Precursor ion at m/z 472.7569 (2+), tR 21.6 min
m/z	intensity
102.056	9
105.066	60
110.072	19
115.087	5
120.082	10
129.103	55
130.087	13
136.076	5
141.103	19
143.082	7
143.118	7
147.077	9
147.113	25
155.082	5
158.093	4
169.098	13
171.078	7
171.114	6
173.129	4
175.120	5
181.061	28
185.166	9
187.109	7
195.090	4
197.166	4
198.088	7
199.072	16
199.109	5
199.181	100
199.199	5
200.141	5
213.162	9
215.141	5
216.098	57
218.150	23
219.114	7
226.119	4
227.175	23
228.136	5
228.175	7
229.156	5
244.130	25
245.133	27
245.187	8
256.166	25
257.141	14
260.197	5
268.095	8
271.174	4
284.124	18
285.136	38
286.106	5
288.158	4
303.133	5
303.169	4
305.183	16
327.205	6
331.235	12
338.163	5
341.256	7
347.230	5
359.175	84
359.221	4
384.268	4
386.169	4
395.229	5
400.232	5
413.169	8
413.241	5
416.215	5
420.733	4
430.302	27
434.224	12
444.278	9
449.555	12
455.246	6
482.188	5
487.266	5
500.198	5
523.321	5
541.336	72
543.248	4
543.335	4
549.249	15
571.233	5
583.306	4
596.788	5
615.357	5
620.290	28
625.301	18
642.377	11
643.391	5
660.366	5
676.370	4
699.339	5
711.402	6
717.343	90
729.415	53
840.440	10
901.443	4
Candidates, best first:
* SQSTPPSLK, very strong, 99%
Formula: C40H69N11O15
Precursor error: +1.9 ppm
Share of listed intensity explained: 26%
Backbone bonds with an ion: 7 of 8
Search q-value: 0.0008
Identified fragments: 129.10 = y1-H2O; 130.09 = y1-NH3; 147.11 = y1; 198.09 = b2-H2O; 199.07 = b2-NH3; 216.10 = b2; 260.20 = y2; 271.17 = y5^2; 286.11 = b3-NH3; 303.13 = b3; 347.23 = y3; 386.17 = b4-H2O; 395.23 = int PPSL; 420.73 = y8-NH3^2; 444.28 = y4; 523.32 = y5-H2O; 541.34 = y5; 642.38 = y6; 711.40 = y7-H2O; 729.42 = y7; 840.44 = y8-NH3

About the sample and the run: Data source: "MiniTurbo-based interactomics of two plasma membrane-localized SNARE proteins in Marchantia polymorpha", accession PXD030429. Species sampled: Marchantia polymorpha. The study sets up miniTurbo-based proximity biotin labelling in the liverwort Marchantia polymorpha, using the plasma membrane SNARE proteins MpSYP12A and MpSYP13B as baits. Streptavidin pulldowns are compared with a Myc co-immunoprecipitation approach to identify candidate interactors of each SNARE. Protease: trypsin. Peptides were fragmented with HCD and the spectra were recorded on Q Exactive.